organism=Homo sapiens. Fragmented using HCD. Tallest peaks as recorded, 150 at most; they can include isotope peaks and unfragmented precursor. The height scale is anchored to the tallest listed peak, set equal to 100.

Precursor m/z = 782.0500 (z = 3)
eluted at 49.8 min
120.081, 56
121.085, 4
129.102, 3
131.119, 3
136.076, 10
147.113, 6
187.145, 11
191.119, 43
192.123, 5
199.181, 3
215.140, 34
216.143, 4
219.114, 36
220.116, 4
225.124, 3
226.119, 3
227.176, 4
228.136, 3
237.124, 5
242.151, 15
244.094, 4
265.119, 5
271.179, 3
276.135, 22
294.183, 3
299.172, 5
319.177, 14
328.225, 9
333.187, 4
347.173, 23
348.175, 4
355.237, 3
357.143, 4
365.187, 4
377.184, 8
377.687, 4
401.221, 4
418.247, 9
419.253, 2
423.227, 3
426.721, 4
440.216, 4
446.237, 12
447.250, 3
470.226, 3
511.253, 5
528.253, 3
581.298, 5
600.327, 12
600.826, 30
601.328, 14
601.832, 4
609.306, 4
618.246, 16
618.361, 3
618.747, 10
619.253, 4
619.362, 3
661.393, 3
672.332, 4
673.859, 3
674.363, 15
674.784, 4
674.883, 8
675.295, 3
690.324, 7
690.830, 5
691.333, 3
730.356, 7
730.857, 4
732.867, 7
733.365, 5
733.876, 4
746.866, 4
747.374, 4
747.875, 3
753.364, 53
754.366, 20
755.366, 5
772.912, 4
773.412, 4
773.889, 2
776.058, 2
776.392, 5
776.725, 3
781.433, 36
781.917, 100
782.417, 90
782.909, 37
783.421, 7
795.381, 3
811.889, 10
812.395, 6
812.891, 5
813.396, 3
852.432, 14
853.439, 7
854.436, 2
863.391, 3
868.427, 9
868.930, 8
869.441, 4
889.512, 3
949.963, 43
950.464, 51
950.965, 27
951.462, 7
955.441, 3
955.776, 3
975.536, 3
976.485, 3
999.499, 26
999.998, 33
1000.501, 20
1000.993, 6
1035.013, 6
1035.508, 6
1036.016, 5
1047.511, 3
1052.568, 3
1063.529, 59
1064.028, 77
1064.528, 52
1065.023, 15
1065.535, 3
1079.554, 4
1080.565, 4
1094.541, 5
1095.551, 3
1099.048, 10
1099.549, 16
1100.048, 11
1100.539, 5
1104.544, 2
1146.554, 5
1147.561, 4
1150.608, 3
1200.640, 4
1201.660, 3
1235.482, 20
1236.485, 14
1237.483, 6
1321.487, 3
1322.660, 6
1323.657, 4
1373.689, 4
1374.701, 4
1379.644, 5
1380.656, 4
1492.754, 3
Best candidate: FAGAVYIYHGDAGGIVPQYSMK
ID confidence: high
Next best: n/a
PTMs: none; Mass error: -3.2 ppm; Intensity explained: 58%; Bond coverage: 17 of 21; Source protein: Integrin alpha-9 (ITGA9, Q13797)
Fragment ions: 147.113 = y1, 365.187 = y3, 528.253 = y4, 753.364 = y6, 377.184 = y6(2+), 852.432 = y7, 426.721 = y7(2+), 1079.554 = y10, 1150.608 = y11, 1322.660 = y13, 730.356 = y14(2+), 811.889 = y15(2+), 868.427 = y16(2+), 949.963 = y17(2+), 999.499 = y18(2+), 1035.013 = y19(2+), 1063.529 = y20(2+), 1099.048 = y21(2+), 219.114 = b2, 276.135 = b3, 347.173 = b4, 446.237 = b5, 609.306 = b6, 1379.644 = b14, 690.324 = b14(2+), 746.866 = b15(2+), 129.102 = y1-18, 191.119 = a2, 319.177 = a4, 418.247 = a5, 776.058 = precursor-18(3+), 226.119 = internal-PQ, 228.136 = internal-GAV, 244.094 = internal-GDA, 299.172 = internal-AGAV, 120.081 = imm(F), 136.076 = imm(Y), 121.085 = imm(F) M+1, 192.123 = a2 M+1, 220.116 = b2 M+1, 348.175 = b4 M+1, 377.687 = y6(2+) M+1, 419.253 = a5 M+1, 690.830 = b14(2+) M+1, 691.333 = b14(2+) M+2, 730.857 = y14(2+) M+1, 747.374 = b15(2+) M+1, 747.875 = b15(2+) M+2, 754.366 = y6 M+1, 755.366 = y6 M+2, 776.392 = precursor-18(3+) M+1, 776.725 = precursor-18(3+) M+2, 812.395 = y15(2+) M+1, 812.891 = y15(2+) M+2, 813.396 = y15(2+) M+3, 853.439 = y7 M+1, 854.436 = y7 M+2, 868.930 = y16(2+) M+1, 950.464 = y17(2+) M+1, 950.965 = y17(2+) M+2, 951.462 = y17(2+) M+3, 999.998 = y18(2+) M+1, 1000.501 = y18(2+) M+2, 1035.508 = y19(2+) M+1, 1036.016 = y19(2+) M+2, 1064.028 = y20(2+) M+1, 1064.528 = y20(2+) M+2, 1065.023 = y20(2+) M+3, 1080.565 = y10 M+1, 1099.549 = y21(2+) M+1, 1100.048 = y21(2+) M+2, 1323.657 = y13 M+1, 1380.656 = b14 M+1